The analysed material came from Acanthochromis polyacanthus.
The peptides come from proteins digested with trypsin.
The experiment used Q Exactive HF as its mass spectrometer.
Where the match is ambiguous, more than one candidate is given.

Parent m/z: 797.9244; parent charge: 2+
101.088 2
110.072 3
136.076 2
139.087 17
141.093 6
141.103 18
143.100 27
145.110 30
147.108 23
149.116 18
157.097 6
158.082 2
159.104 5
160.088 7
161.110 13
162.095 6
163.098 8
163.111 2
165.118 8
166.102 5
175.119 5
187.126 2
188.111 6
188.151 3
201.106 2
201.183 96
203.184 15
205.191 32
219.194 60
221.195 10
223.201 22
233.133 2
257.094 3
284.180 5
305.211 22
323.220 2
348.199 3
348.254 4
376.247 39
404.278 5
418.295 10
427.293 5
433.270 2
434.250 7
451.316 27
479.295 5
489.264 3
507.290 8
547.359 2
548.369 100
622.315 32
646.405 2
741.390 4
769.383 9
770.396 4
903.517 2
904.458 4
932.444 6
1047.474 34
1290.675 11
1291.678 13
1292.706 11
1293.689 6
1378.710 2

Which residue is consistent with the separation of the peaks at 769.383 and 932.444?
The interval measures 163.061 and matches tyrosine (Y), residue mass 163.063.

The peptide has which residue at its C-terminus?
Lysine (K).

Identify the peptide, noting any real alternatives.
(+304.21)-AMDFYDPK(+304.21) - 99%

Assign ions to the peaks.
136.076  imm Y
305.211  cleaved tag
348.254  a1
376.247  b1
451.316  y1
479.295  a2
507.290  b2
548.369  y2
622.315  b3
741.390  a4
769.383  b4
932.444  b5
1047.474  b6

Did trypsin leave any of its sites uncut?
Missed sites: 0.

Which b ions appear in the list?
b1, b2, b3, b4, b5 and b6.

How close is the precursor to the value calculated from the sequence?
The m/z calculates to 797.9234, so the error is +1.3 ppm.

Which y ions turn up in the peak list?
y1 and y2.